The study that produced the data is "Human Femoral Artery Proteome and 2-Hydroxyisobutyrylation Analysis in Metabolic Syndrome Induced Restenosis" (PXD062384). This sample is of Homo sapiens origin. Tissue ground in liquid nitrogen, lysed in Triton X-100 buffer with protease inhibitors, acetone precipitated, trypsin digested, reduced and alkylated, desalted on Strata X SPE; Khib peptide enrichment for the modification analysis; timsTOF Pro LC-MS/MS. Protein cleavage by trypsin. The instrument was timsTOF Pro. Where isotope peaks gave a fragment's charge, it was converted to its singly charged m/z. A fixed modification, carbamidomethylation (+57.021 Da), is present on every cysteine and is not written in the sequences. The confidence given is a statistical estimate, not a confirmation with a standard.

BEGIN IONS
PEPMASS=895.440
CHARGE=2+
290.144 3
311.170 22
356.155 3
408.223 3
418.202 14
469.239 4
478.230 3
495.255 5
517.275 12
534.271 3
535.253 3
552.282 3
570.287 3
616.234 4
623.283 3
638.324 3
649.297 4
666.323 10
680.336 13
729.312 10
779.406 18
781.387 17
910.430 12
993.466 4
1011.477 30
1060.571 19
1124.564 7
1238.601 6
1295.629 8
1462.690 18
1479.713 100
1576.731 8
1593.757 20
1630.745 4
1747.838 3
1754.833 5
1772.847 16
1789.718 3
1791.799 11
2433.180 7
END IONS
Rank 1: [Delta:H(2)C(2)]-VANPSGNLTETYVQDR
Estimated confidence: 0.85
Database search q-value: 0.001
Protein match: Filamin-A (FLNA, P21333)
Location: 1297-1312
Stretches of unproven order: V1-A2, D15-R16
Marked peaks:
* 290.144 = y2
* 311.170 = b3
* 356.155 = internal-NPSG
* 408.223 = b4
* 418.202 = y3
* 469.239 = internal-PSGNL
* 478.230 = b5-NH3
* 495.255 = b5
* 517.275 = y4
* 534.271 = b6-H2O
* 535.253 = b6-NH3
* 552.282 = b6
* 570.287 = internal-PSGNLT
* 638.324 = a7
* 649.297 = b7-NH3
* 666.323 = b7
* 680.336 = y5
* 779.406 = b8
* 781.387 = y6
* 910.430 = y7
* 993.466 = y8-H2O
* 1011.477 = y8
* 1124.564 = y9
* 1238.601 = y10
* 1295.629 = y11
* 1462.690 = y13-NH3
* 1479.713 = y13
* 1576.731 = y14-NH3
* 1593.757 = y14